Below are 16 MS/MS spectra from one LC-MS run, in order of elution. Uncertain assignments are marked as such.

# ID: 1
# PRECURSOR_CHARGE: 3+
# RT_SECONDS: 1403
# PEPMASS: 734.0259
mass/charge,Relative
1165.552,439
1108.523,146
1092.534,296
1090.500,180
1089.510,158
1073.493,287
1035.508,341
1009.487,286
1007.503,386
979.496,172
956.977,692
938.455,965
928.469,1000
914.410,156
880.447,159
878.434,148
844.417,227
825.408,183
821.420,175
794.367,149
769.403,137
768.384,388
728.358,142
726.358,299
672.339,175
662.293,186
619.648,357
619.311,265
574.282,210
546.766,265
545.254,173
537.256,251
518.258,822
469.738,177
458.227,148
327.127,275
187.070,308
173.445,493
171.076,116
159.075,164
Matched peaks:
a2 159.075
int(P[+15.9949]G) 171.076
b2 187.070
b4-H2O 327.127
y10 2+ 469.738
y11 2+ 518.258
y12 2+ 546.766
b13-H2O 2+ 574.282
b8 726.358
parent-NH3 3+ 728.358
y8 768.384
y9 825.408
y18 2+ 844.417
y20 2+ 928.469
y10 938.455
y21 2+ 956.977
y22 2+ 1007.503
b11 1009.487
y11 1035.508
y12 1092.534
b12 1108.523
b13 1165.552
Candidate peptides:
1. GETGPAGRPGEVGPP[+15.9949]GPP[+15.9949]GPAGEK [possible, 45%]
2. GETGPAGRPGEVGPP[+15.9949]GPPGP[+15.9949]AGEK [unlikely, 30%]
These differ only in where the modification sits.
Observed mass: 2199.056 Da

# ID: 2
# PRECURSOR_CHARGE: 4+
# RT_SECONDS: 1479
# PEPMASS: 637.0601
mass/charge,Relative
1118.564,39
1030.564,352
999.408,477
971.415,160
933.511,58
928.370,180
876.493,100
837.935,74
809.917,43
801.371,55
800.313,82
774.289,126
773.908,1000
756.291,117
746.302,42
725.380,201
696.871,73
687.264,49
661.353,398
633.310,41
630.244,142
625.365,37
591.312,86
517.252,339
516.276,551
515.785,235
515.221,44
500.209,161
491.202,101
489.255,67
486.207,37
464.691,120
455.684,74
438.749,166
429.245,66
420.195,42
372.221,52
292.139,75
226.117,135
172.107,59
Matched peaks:
int(PGA) 226.117
int(PGH) 292.139
y4 372.221
y5 429.245
y10 2+ 438.749
b10-H2O 2+ 455.684
b10 2+ 464.691
b11-H2O 2+ 491.202
b11 2+ 500.209
b5 515.221
y12 2+ 515.785
y18 3+ 516.276
int(PGAPGH) 517.252
y21 3+ 591.312
y7 625.365
b6 630.244
y15 2+ 661.353
b7 687.264
y16 2+ 696.871
y17 2+ 725.380
b8-H2O 756.291
y18 2+ 773.908
y20 2+ 837.935
y10 876.493
b10 928.370
y11 933.511
a11 971.415
b11 999.408
y12 1030.564
Candidate peptides:
1. GDRGEN[+0.9840]GSPGAPGAPGHPGPPGPVGPAGK [confident, 98%]
Cleavages seen: 16 of 28
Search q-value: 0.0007
Observed mass: 2544.211 Da
Residues whose order the peaks leave open: G1-E5, P15-H17, P20-G22, P23-V24, P26-K29

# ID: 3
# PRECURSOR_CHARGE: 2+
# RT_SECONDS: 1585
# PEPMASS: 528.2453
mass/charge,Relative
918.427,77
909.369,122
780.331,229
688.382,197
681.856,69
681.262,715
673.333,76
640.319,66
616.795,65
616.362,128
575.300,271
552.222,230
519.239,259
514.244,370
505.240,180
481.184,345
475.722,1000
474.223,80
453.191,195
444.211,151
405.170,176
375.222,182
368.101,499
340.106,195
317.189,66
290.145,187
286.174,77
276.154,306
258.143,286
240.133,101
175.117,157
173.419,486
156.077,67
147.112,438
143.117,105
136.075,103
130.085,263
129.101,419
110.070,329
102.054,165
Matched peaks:
imm E 102.054
imm H 110.070
y1-H2O 129.101
y1-NH3 130.085
y1 147.112
y2-H2O 258.143
y2 276.154
a3 340.106
b3 368.101
y3 375.222
a4 453.191
b4 481.184
parent-H2O 2+ 519.239
b5 552.222
y5 575.300
b6 681.262
y6 688.382
b7 780.331
b8 909.369
Candidate peptides:
1. S[-18.0106]HC[+58.0055]IAEVEK [probable, 85%]
Cleavages seen: 6 of 8
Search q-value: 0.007
Observed mass: 1054.476 Da
Residues whose order the peaks leave open: S1-C3

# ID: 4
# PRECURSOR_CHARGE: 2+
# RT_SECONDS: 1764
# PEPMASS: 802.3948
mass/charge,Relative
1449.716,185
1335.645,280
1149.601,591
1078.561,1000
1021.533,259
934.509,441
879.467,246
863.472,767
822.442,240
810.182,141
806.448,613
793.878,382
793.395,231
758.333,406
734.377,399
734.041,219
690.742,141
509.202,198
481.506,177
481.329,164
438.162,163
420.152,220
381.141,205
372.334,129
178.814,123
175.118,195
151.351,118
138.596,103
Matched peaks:
y1 175.118
b5-NH3 438.162
b6-NH3 509.202
parent-H2O 2+ 793.395
parent-NH3 2+ 793.878
y8 806.448
y9 863.472
y10 934.509
y11 1021.533
y12 1078.561
y13 1149.601
y15 1335.645
y16 1449.716
Candidate peptides:
1. GPNGEAGSAGPPGPP[+15.9949]GLR [unlikely, 35%]
2. GPNGEAGSAGPP[+15.9949]GPPGLR [unlikely, 35%]
These differ only in where the modification sits.
Observed mass: 1602.775 Da

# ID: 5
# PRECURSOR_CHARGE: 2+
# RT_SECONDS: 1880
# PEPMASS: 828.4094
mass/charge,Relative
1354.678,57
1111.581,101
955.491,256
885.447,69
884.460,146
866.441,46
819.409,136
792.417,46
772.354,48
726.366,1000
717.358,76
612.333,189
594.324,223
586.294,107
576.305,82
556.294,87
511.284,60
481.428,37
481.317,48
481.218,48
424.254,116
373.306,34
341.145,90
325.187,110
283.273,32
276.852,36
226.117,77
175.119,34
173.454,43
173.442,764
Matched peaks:
y1 175.119
int(PGA) 226.117
int(PGAD) 341.145
y12 2+ 556.294
y6 586.294
y16-H2O 2+ 717.358
y16 2+ 726.366
b9 772.354
parent-H2O 2+ 819.409
y9-H2O 866.441
y9 884.460
y10 955.491
y12 1111.581
y15 1354.678
Candidate peptides:
1. GFPGADGVAGP[+15.9949]KGPAGER [unlikely, 35%]
Observed mass: 1654.804 Da

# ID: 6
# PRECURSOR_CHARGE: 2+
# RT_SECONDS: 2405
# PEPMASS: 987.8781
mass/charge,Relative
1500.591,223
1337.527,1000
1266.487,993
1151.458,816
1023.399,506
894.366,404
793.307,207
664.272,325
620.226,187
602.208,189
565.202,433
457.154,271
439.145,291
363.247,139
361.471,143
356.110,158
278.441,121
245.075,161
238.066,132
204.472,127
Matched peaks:
b2 245.075
b3-H2O 356.110
b4-H2O 457.154
y4 565.202
b5-H2O 620.226
y5 664.272
y6 793.307
y7 894.366
y8 1023.399
y10 1151.458
y11 1266.487
y12 1337.527
y13 1500.591
Candidate peptides:
1. EDETYADGAETEVDC[+58.0055]NR [confident, 99%]
Cleavages seen: 10 of 16
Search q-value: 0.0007
Observed mass: 1973.742 Da
Residues whose order the peaks leave open: E1-D2, E3-T4, G8-A9, D14-R17

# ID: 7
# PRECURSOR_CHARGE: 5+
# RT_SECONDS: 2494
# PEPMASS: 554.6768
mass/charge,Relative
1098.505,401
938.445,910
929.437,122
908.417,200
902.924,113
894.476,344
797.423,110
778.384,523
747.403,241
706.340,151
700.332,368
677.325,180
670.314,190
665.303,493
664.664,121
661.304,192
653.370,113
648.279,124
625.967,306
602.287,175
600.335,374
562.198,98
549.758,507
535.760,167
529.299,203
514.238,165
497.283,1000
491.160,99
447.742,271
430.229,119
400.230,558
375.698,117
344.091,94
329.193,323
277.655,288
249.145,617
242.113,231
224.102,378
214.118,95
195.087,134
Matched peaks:
b2 195.087
int(PGS-H2O) 224.102
int(PGS) 242.113
y5 2+ 249.145
y6 2+ 277.655
y3 329.193
y4 400.230
y10 2+ 447.742
y5 497.283
b19 3+ 602.287
b20 3+ 625.967
b7-NH3 648.279
y7 653.370
y22 3+ 664.664
b7 665.303
b22 3+ 677.325
b23 3+ 706.340
b8 778.384
y9 797.423
y10 894.476
b19 2+ 902.924
b20-H2O 2+ 929.437
b20 2+ 938.445
Candidate peptides:
1. GHN[+0.9840]GLQGLPGIAGHHGDQGAPGSVGPAGPR [likely, 80%]
Observed mass: 2768.348 Da

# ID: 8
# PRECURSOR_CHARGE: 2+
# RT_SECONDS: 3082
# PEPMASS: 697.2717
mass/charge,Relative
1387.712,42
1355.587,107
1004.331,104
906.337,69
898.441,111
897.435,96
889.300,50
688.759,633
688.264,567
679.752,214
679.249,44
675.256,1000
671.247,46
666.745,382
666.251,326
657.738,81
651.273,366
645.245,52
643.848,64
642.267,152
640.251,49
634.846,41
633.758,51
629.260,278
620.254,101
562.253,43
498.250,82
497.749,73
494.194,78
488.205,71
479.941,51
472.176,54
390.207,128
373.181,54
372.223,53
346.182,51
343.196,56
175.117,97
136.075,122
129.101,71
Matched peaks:
imm Y 136.075
y1 175.117
y3-NH3 373.181
y3 390.207
y4-NH3 488.205
y5 562.253
y10 2+ 640.251
parent-H2O 2+ 688.264
parent-NH3 2+ 688.759
b7 889.300
b8 1004.331
Candidate peptides:
1. NYELLC[+58.0055]GDNTR + a calcium ion in place of two protons (+37.947 Da) (site open) [unlikely, 30%]
Observed mass: 1392.529 Da

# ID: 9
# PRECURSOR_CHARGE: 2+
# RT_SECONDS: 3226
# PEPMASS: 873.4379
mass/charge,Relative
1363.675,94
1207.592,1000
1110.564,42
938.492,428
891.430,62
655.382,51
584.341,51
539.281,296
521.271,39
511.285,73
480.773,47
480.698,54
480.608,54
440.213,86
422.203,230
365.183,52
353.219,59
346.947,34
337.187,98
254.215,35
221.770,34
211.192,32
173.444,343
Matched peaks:
int(PVGV) 353.219
b4-H2O 365.183
b5-H2O 422.203
b5 440.213
a6 511.285
b6-H2O 521.271
b6 539.281
y6 584.341
y7 655.382
y10 938.492
y13 1207.592
y15 1363.675
Candidate peptides:
1. EGPVGVPGDPGEAGP[+15.9949]IGPK [unlikely, 20%]
2. EGPVGVPGDPGEAGPIGP[+15.9949]K [unlikely, 20%]
These differ only in where the modification sits.
Observed mass: 1744.861 Da

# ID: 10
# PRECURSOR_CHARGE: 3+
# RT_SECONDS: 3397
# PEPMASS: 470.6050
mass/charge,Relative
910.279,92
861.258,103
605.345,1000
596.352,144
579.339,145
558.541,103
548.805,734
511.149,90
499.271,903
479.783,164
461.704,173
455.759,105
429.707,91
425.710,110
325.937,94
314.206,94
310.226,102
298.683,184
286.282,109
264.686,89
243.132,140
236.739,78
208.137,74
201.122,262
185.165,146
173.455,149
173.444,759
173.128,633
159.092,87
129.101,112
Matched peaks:
imm W 159.092
a2 173.128
b2 201.122
y5 2+ 298.683
b3 314.206
y7 2+ 455.759
y8 2+ 499.271
y9 2+ 548.805
y5-NH3 579.339
y5 596.352
y10 2+ 605.345
Candidate peptides:
1. SLLVSWQPPRAR [probable, 90%]
Cleavages seen: 5 of 11
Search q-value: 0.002
Observed mass: 1408.793 Da
Residues whose order the peaks leave open: S1-L2, W6-Q7, P8-R12

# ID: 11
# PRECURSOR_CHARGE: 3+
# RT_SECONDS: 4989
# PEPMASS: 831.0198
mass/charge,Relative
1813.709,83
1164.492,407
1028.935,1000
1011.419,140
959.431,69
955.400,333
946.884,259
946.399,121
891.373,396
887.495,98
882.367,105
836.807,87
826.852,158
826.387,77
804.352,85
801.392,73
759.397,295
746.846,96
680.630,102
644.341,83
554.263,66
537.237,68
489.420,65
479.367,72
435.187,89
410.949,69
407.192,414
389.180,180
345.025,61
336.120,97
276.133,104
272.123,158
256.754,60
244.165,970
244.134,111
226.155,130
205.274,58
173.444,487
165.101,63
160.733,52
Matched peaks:
y2-H2O 226.155
y2 244.165
int(N[+0.9840]GV) 272.123
int(FQ) 276.133
b3 336.120
a4 407.192
b4 435.187
y7 759.397
y14 2+ 826.852
y15-H2O 2+ 882.367
y8 887.495
y15 2+ 891.373
y16-H2O 2+ 946.399
y16-NH3 2+ 946.884
y16 2+ 955.400
y17 2+ 1028.935
y20 2+ 1164.492
Candidate peptides:
1. YN[+0.9840]GVFQEC[+58.0055]C[+58.0055]QAEDKGAC[+58.0055]LLPK [probable, 90%]
Cleavages seen: 9 of 20
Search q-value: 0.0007
Observed mass: 2490.038 Da
Residues whose order the peaks leave open: N2-G3, C8-D13, G15-L19, P20-K21

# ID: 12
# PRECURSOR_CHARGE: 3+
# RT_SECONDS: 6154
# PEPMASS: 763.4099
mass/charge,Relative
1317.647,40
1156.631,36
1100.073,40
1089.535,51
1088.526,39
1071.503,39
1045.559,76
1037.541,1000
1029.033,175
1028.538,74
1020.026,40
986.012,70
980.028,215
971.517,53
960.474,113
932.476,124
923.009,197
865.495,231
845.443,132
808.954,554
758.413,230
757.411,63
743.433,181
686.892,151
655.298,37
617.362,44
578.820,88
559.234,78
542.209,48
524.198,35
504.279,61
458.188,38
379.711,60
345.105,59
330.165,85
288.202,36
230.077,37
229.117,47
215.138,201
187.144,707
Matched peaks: no ion series assigned
Candidate peptides: not identified
Observed mass: 2287.208 Da

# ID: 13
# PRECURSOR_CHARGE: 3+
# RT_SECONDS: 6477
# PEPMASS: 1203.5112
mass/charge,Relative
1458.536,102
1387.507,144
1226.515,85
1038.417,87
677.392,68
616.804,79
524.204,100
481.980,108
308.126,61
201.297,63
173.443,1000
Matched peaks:
y2 308.126
y4 524.204
b11 2+ 616.804
y9 1038.417
y12 1387.507
y13 1458.536
Candidate peptides:
1. GEGPIWLDNLHC[+58.0055]TGNEATLAAC[+58.0055]TSN[+0.9840]GWGVTDC[+58.0055]K [possible, 55%]
Observed mass: 3607.512 Da

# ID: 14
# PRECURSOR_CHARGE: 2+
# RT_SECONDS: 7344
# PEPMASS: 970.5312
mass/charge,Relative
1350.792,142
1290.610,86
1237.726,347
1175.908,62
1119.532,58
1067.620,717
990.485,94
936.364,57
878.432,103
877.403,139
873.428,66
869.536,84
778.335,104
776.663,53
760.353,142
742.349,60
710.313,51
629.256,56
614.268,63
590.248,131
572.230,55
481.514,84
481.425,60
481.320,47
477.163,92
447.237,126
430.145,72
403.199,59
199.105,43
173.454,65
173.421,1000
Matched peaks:
int(PT) 199.105
y3 447.237
int(SC[+58.0055]EV) 477.163
b5-H2O 572.230
b5 590.248
b7-H2O 742.349
b7 760.353
y7 869.536
b8 873.428
y9 1067.620
y11 1237.726
y12 1350.792
Candidate peptides:
1. LSC[+58.0055]EVIGIPTPVLIWNK [probable, 90%]
Cleavages seen: 6 of 16
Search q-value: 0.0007
Observed mass: 1939.048 Da
Residues whose order the peaks leave open: L1-V5, P9-T10, P11-I14, W15-K17

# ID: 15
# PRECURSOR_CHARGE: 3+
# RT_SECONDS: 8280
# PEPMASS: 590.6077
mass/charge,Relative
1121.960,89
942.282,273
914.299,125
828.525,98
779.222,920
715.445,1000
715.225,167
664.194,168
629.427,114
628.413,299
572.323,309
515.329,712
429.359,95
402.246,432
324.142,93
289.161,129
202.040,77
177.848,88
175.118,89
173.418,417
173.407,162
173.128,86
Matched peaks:
y1 175.118
y2 289.161
y3 402.246
y4 515.329
y5 628.413
b5 664.194
b6-CH4SO 715.225
y6 715.445
b6 779.222
y7 828.525
b7 942.282
Candidate peptides:
1. [+27.9949]-M[+15.9949]PC[+58.0055]TEDYLSLILNR [possible, 55%]
2. M[+15.9949]PC[+58.0055]T[+27.9949]EDYLSLILNR [unlikely, 20%]
3. [+27.9949]-MP[+15.9949]C[+58.0055]TEDYLSLILNR [unlikely, 15%]
These differ only in where the modification sits.
Observed mass: 1768.801 Da

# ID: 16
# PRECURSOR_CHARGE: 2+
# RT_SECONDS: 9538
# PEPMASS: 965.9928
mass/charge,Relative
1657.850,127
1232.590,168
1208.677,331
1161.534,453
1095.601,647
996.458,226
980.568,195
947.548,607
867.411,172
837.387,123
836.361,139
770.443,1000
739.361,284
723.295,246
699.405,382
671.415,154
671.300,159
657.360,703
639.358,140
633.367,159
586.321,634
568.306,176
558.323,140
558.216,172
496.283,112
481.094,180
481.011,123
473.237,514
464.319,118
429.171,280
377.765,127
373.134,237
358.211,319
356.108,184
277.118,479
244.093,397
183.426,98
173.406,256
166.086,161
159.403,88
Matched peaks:
y1 166.086
int(DQ) 244.093
y2-H2O 277.118
b3 358.211
int(DQE) 373.134
int(PFLD) 473.237
a5 558.323
b5-H2O 568.306
b5 586.321
int(PFLDIA) 657.360
a6 671.415
b6 699.405
y7 723.295
b7 770.443
b9 980.568
b10 1095.601
y11 1161.534
b11 1208.677
y12 1232.590
Candidate peptides:
1. LPFLDIAPLDIGGADQEF [probable, 90%]
Cleavages seen: 8 of 17
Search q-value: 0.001
Observed mass: 1929.971 Da
Residues whose order the peaks leave open: L1-F3, L4-D5, P8-L9, G12-E17

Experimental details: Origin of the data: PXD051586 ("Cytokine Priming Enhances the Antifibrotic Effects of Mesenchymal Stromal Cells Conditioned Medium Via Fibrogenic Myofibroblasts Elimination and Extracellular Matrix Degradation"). Sampled organism(s): Homo sapiens. The sample: strain: adipose-derived mesenchymal stromal cells; material: conditioned medium; treatment: none (resting); extract: proteins retained on 3 kDa filter. The digesting enzyme was trypsin. Instrument for these spectra: Orbitrap Fusion.